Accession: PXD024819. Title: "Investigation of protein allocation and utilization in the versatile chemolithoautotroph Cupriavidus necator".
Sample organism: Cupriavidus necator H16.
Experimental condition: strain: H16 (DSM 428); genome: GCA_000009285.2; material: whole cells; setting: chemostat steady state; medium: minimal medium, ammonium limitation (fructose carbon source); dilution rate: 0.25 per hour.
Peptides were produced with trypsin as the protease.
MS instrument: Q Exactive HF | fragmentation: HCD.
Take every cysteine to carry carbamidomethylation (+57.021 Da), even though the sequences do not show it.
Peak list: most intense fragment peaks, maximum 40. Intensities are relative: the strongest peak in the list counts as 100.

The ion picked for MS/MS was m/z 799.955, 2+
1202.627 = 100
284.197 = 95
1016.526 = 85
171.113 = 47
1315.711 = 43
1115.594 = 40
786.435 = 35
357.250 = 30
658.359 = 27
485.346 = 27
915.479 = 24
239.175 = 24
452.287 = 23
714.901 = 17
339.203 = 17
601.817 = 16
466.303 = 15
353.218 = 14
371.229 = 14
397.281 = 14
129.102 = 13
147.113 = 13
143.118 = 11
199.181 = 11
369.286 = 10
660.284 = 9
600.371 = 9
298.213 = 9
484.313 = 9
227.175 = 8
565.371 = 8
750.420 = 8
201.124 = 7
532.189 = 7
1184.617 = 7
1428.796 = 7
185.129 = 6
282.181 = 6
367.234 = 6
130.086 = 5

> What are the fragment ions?
y1 +K (147.113); y3 +PL (357.250); y4 +K (485.346); y5 +D (600.371); y7 +GE (786.435); y8 +E (915.479); y9 +T (1016.526); y10 +V (1115.594); y11 +S (1202.627); y11++ (601.817); y12 +L (1315.711); y12++ (658.359); y13 +I (1428.796); y13++ (714.901); y14++ +A (750.420); b2 +VA (171.113); b3 +I (284.197); b4 +L (397.281); b5 +S (484.313); y1-H2O (129.102); y1-NH3 (130.086); y11-H2O (1184.617); b5-H2O (466.303); b6-H2O (565.371); a2 (143.118); a4 (369.286); internal AI (185.129); internal IL-CO (199.181); internal LS (201.124); internal IL (227.175); internal AIL (298.213)

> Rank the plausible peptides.
VAILSVTEGEDKPLK, confident, 99%

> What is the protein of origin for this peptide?
Hydrogenase maturation factor HypB (hypB, P31902), residues 243 to 257.

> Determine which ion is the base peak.
Ion y11 is the peak at m/z 1202.627: the last 11 residues (SVTEGEDKPLK), charge 1+.